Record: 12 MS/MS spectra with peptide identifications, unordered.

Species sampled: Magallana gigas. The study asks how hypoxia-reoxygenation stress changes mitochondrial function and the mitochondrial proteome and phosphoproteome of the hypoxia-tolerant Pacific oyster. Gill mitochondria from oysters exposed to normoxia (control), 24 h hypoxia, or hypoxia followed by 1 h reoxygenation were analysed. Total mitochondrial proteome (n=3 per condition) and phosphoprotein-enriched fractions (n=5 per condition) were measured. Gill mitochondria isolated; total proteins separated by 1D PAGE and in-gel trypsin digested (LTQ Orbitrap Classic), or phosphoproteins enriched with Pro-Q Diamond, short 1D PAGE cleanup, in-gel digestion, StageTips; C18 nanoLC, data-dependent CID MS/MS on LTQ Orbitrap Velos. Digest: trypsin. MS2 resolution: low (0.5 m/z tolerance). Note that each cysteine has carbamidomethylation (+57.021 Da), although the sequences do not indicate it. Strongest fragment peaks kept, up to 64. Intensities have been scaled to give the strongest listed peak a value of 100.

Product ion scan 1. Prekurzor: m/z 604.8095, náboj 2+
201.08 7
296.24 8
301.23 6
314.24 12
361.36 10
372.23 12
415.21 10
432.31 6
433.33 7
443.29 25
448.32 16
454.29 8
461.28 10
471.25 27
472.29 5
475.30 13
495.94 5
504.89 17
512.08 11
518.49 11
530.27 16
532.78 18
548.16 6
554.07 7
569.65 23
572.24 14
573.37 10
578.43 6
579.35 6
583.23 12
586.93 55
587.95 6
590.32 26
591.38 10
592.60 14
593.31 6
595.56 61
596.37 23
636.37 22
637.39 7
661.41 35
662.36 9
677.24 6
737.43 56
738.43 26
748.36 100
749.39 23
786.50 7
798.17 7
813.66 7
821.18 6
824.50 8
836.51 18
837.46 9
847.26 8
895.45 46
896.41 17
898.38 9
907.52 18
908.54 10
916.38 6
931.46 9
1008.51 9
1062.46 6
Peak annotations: 475.30 (y4+), 590.32 (y5+ +D), 661.41 (y6+ +A), 748.36 (y7+ +S), 895.45 (y8+ +F), 448.32 (y8++), 1008.51 (y9+ +L), 504.89 (y9++), 201.08 (b2+ +EA), 314.24 (b3+ +L), 461.28 (b4+ +F), 548.16 (b5+ +S), 443.29 (b4-H2O+), 530.27 (b5-H2O+), 916.38 (b9-H2O+), 433.33 (a4+), 595.56 (p-H2O++), 591.38 (y5+ M+1), 662.36 (y6+ M+1), 749.39 (y7+ M+1), 896.41 (y8+ M+1)
Leading candidate: EALFSADSIQK
Estimated confidence: secure, 99%
Other possibilities: none in contention
Precursor error: -3.3 ppm

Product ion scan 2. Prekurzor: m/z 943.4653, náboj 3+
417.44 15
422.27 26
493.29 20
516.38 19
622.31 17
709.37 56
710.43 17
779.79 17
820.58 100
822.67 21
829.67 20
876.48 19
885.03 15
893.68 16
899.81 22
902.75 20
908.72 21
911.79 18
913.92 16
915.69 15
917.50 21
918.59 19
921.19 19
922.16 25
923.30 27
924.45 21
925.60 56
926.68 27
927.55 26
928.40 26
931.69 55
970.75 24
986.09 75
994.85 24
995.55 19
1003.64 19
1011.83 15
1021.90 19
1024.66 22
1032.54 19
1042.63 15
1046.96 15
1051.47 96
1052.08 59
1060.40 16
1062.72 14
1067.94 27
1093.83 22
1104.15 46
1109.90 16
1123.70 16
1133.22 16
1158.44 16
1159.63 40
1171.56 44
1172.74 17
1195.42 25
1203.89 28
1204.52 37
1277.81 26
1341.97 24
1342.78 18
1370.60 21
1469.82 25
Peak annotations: 422.27 (y3+ +FQK), 493.29 (y4+ +A), 622.31 (y5+ +E), 709.37 (y6+ +S), 822.67 (y7+ +L), 923.30 (y8+ +T), 1024.66 (y9+ +T), 1171.56 (y10+ +F), 779.79 (b14++), 829.67 (b15++ +V), 1060.40 (b19++), 1104.15 (b20++ +S), 1204.52 (b22++ +EA), 1277.81 (b23++ +F), 1341.97 (b24++ +Q), 820.58 (b15-H2O++), 1051.47 (b19-H2O++), 1159.63 (b21-H2O++), 710.43 (y6+ M+1), 1172.74 (y10+ M+1)
Leading candidate: ISVNNQLSDEEIDTVFTTLSEAFQK
Estimated confidence: probable, 90%
Other possibilities: none in contention
Precursor error: -0.8 ppm

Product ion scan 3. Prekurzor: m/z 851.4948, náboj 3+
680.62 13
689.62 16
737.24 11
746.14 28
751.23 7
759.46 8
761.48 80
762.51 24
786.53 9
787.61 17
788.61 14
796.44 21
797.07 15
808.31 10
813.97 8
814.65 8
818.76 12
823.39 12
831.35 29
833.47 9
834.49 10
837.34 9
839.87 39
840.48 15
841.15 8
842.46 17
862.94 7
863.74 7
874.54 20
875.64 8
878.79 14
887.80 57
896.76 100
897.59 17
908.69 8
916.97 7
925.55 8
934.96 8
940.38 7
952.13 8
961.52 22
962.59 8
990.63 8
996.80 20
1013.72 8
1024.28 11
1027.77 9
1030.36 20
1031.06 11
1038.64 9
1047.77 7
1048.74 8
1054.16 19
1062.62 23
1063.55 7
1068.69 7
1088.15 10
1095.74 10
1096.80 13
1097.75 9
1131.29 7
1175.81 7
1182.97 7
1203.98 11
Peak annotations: 761.48 (y7+), 874.54 (y8+ +I), 961.52 (y9+ +S), 1062.62 (y10+ +T), 1175.81 (y11+ +L), 837.34 (y16++), 887.80 (y17++ +T), 689.62 (b13++), 746.14 (b14++ +L), 796.44 (b15++ +T), 839.87 (b16++ +S), 896.76 (b17++ +I), 1096.80 (b21++), 1203.98 (b23++ +DV), 762.51 (y7+ M+1), 875.64 (y8+ M+1), 962.59 (y9+ M+1), 1063.55 (y10+ M+1)
Leading candidate: TLADKLHTALLSLLTSIPGFVDVK
Estimated confidence: probable, 90%
Other possibilities: none in contention
Precursor error: +0.0 ppm

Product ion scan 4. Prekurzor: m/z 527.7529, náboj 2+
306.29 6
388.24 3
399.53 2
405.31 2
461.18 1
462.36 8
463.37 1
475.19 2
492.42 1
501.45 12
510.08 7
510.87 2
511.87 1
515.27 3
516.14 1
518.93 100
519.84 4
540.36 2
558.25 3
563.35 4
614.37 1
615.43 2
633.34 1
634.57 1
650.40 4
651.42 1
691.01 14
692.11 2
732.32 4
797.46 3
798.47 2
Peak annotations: 306.29 (y2+ +MR), 462.36 (y4+ +GV), 563.35 (y5+ +T), 797.46 (y7+ +FS), 475.19 (b4-NH3+), 732.32 (b7-NH3+), 518.93 (p-H2O++), 463.37 (y4+ M+1), 798.47 (y7+ M+1)
Leading candidate: QEFSTGVMR
Estimated confidence: secure, 99%
Other possibilities: none in contention
Precursor error: -0.1 ppm

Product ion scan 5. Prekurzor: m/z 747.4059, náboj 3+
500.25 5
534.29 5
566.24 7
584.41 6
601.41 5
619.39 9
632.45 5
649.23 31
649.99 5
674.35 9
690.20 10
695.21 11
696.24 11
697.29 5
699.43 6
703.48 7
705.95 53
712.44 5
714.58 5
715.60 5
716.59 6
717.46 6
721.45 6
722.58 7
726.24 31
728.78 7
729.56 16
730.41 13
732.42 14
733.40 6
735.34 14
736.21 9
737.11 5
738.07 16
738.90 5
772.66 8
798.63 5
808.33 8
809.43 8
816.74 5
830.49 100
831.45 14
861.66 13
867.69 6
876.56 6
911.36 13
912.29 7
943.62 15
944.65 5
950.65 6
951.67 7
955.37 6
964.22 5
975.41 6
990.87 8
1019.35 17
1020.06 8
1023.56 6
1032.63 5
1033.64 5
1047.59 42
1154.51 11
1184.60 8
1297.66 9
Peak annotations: 830.49 (y8+), 943.62 (y9+ +L), 699.43 (b6+), 911.36 (b8+ +VI), 1184.60 (b11+ +SAD), 1297.66 (b12+ +L), 649.23 (b12++), 705.95 (b13++ +L), 1047.59 (b20++), 566.24 (b5-H2O+), 990.87 (b19++ or y19-H2O++), 831.45 (y8+ M+1), 912.29 (b8+ M+1), 944.65 (y9+ M+1)
Leading candidate: NQVEIDVISADLLPSDVTALK
Estimated confidence: probable, 90%
Other possibilities: none in contention
Precursor error: +0.5 ppm

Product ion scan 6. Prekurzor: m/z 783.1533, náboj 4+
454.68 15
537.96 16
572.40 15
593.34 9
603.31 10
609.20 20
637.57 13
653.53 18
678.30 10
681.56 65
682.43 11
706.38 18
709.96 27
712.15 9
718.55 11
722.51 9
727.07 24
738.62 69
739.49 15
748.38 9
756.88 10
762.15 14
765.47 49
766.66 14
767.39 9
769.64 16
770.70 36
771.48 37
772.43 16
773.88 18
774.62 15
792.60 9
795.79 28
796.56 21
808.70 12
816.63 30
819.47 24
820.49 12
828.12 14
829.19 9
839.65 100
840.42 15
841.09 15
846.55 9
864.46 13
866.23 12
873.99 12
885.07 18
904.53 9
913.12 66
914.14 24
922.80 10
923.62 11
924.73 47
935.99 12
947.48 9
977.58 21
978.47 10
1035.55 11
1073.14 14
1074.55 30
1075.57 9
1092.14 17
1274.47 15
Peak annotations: 769.64 (y6+), 681.56 (y12++), 738.62 (y14++ +GG), 839.65 (y16++ +SD), 913.12 (y17++ +F), 977.58 (y18++ +E), 1092.14 (y20++ +ND), 771.48 (y21+++ +Q), 593.34 (b5+), 706.38 (b6+ +L), 819.47 (b7+ +L), 947.48 (b8+ +Q), 653.53 (b11++ +NDE), 727.07 (b12++ +F), 770.70 (b13++ +S), 828.12 (b14++ +D), 885.07 (b16++ +GG), 924.73 (b17-H2O++), 820.49 (b7+ M+1)
Leading candidate: EHVVQLLQNDEFSDGGPGLEPVQIKPQR
Estimated confidence: probable, 90%
Other possibilities: none in contention
Precursor error: -1.6 ppm

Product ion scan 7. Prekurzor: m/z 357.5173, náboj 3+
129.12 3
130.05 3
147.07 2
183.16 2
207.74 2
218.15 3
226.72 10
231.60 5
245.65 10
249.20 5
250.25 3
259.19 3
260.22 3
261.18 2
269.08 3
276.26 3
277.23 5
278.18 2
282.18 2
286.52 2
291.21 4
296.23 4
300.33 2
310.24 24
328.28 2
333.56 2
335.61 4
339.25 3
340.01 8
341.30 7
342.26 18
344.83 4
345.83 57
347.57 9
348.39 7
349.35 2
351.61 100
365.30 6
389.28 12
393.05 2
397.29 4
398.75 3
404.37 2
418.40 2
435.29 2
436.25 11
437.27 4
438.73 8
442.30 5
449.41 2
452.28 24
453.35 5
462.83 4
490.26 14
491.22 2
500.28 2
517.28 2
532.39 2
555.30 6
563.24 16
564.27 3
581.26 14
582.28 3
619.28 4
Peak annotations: 365.30 (y3+ +FAK), 452.28 (y4+ +S), 226.72 (y4++), 581.26 (y5+ +E), 260.22 (b2+ +KM), 490.26 (b4+ +VM), 245.65 (b4++), 619.28 (b5+ +E), 310.24 (b5++), 342.26 (b3-NH3+), 351.61 (p-H2O+++), 453.35 (y4+ M+1), 491.22 (b4+ M+1), 582.28 (y5+ M+1)
Leading candidate: KMVMESFAK
Estimated confidence: secure, 99%
Other possibilities: none in contention
Precursor error: +0.0 ppm

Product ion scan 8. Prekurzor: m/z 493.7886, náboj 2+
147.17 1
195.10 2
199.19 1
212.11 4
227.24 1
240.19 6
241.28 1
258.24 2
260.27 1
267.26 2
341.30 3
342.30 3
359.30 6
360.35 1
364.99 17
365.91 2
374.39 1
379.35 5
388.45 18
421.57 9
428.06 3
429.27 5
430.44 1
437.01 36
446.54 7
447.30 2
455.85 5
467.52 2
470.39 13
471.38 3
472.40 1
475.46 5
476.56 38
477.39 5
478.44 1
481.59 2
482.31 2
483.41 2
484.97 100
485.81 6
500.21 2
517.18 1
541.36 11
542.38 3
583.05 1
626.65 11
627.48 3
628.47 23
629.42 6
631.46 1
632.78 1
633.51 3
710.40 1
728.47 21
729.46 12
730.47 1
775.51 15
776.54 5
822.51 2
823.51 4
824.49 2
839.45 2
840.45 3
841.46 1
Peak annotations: 470.39 (y4+), 541.36 (y5+ +A), 628.47 (y6+ +S), 775.51 (y7+ +F), 388.45 (y7++), 437.01 (y8++ +P), 212.11 (b2+ +NP), 359.30 (b3+ +F), 840.45 (b8+), 341.30 (b3-H2O+), 342.30 (b3-NH3+), 429.27 (b4-NH3+), 823.51 (b8-NH3+), 484.97 (p-H2O++), 360.35 (b3+ M+1), 430.44 (b4-NH3+ M+1), 471.38 (y4+ M+1), 542.38 (y5+ M+1), 629.42 (y6+ M+1), 776.54 (y7+ M+1), 824.49 (b8-NH3+ M+1), 841.46 (b8+ M+1)
Leading candidate: NPFSAPLLK
Estimated confidence: secure, 99%
Other possibilities: none in contention
Precursor error: +3.0 ppm

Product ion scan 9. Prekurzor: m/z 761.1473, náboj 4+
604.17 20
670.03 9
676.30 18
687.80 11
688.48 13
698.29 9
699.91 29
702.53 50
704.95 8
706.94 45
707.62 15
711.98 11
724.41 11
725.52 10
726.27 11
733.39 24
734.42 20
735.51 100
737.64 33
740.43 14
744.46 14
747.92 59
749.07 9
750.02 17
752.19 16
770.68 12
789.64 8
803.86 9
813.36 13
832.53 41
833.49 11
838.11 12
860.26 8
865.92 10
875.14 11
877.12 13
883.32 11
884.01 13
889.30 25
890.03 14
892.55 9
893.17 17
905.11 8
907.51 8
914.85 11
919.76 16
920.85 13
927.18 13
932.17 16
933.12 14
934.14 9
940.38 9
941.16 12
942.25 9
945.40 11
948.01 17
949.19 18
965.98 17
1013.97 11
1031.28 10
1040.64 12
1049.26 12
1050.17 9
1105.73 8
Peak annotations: 733.39 (y6+), 832.53 (y7+ +V), 945.40 (y8+ +I), 892.55 (b17++), 949.19 (b18++ +I), 1049.26 (b20++ +EA), 1105.73 (b21++ +I), 833.49 (y7+ M+1)
Leading candidate: ISTATSPITCVSHTDLVIEAIVENLETK
Estimated confidence: probable, 90%
Other possibilities: none in contention
Precursor error: -1.2 ppm

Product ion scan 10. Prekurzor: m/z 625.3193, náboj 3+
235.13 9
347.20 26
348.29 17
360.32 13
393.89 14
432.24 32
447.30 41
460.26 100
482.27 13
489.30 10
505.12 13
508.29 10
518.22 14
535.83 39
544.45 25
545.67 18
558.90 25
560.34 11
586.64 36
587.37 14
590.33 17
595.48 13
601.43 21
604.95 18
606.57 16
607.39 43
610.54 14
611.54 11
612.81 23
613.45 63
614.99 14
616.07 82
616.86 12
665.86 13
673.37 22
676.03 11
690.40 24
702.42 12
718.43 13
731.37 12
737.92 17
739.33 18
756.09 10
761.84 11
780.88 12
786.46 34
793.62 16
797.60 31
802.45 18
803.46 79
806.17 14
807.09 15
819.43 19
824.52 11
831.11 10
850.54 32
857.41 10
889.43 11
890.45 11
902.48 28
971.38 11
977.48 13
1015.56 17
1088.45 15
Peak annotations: 673.37 (y5+), 786.46 (y6+ +I), 393.89 (y6++), 824.52 (y14++), 1088.45 (b10+), 601.43 (b11++ +I), 665.86 (b12++ +E), 850.54 (b15++ +QQL), 544.45 (y4+ or y9++)
Leading candidate: LLNDSEDTTVIEQQLR
Estimated confidence: probable, 90%
Other possibilities: none in contention
Precursor error: -3.6 ppm

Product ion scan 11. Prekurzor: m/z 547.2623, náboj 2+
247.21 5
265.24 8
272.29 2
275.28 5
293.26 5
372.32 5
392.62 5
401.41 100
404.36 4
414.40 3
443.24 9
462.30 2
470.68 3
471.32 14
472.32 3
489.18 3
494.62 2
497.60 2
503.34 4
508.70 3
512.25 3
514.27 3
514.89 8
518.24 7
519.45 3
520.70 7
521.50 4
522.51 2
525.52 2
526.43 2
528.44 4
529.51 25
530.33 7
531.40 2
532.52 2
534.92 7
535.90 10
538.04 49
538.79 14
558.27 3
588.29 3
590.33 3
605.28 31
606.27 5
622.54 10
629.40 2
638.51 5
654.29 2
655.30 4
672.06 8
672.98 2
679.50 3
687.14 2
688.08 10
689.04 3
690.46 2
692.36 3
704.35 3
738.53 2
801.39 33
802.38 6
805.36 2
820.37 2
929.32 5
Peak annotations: 518.24 (y4+), 605.28 (y5+ +S), 704.35 (y6+ +V), 801.39 (y7+ +P), 401.41 (y7++), 489.18 (b4+), 588.29 (y5-NH3+), 471.32 (b4-H2O+), 558.27 (b5-H2O+), 929.32 (b8-H2O+), 538.04 (p-H2O++), 472.32 (b4-H2O+ M+1), 606.27 (y5+ M+1)
Leading candidate: EYPVSNEQK
Estimated confidence: secure, 99%
Other possibilities: none in contention
Precursor error: +1.2 ppm

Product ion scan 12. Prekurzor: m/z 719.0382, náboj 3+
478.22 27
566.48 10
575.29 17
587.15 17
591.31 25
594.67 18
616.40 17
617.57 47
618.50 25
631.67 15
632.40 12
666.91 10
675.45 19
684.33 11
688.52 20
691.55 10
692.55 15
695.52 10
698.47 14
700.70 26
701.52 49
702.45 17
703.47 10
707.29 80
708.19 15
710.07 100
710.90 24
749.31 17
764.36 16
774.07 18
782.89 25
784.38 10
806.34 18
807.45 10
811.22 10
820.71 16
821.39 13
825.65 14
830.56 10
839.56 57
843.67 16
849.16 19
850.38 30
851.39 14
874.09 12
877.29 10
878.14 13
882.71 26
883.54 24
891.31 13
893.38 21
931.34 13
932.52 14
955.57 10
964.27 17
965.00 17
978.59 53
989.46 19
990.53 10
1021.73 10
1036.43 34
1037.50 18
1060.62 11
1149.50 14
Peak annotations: 478.22 (y4+), 591.31 (y5+ +L), 806.34 (y7+ +SQ), 893.38 (y8+ +S), 843.67 (y15++), 1021.73 (y18++ +NEL), 1149.50 (b10+), 575.29 (b10++), 675.45 (b12++ +LS), 782.89 (b14++ +SQ), 839.56 (b15++ +L), 710.07 (b13-H2O++), 807.45 (y7+ M+1)
Leading candidate: INELSVHIENLSSQLSSER
Estimated confidence: secure, 99%
Other possibilities: none in contention
Precursor error: +0.5 ppm